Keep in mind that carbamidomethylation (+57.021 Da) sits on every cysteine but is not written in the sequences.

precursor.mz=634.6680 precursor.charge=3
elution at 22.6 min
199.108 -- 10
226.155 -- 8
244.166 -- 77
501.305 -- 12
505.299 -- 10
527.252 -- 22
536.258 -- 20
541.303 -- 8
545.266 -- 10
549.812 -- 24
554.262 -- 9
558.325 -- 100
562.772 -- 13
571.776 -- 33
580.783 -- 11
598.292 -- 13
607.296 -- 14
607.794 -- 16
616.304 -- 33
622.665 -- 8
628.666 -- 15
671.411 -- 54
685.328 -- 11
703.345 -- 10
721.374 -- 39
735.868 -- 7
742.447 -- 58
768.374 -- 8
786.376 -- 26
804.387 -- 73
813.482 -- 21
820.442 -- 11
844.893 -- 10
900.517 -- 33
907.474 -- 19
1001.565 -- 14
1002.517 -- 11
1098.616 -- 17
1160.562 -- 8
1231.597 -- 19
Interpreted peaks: 199.11 [b2-NH3] | 226.16 [y2-H2O] | 244.17 [y2] | 501.31 [y5] | 527.25 [b5-H2O] | 536.26 [b11-H2O++] | 541.30 [y6-NH3] | 545.27 [b5] | 549.81 [y12++] | 558.33 [y6] | 571.78 [b12-H2O++] | 580.78 [b12++] | 598.29 [b6-H2O] | 607.30 [b13-H2O++] | 607.79 [b13-H2O++ isotope] | 616.30 [b6] | 628.67 [prec-H2O+++] | 671.41 [y7] | 685.33 [b7-H2O] | 703.35 [b7] | 735.87 [b16-H2O++] | 742.45 [y8] | 786.38 [b8-H2O] | 804.39 [b8] | 813.48 [y9] | 900.52 [y10] | 1001.57 [y11] | 1098.62 [y12] | 1160.56 [b12] | 1231.60 [b13]
Suggested sequence: KSNQSASTPTSAALGSAVPK (0.99)
Calculated mass: 1900.9854 Da
Error: -1.7 ppm
Cleavages seen: 12 of 19
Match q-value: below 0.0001
Protein match: DUF929 domain-containing protein (FEAC_12650, A0A0D8FV04)
Species: Ferrimicrobium acidiphilum
Observed mass: 1900.982 Da
Residues whose order the peaks leave open: K1-S5, S16-V18, P19-K20

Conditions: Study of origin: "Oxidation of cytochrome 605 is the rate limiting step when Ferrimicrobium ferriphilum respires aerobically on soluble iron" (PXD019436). The sample was sourced from Ferrimicrobium acidiphilum DSM 19497. Experimental condition: strain: DSM 19497; material: cells. Peptides were generated by digestion with trypsin. Mass spectrometer Orbitrap Fusion, fragmentation HCD.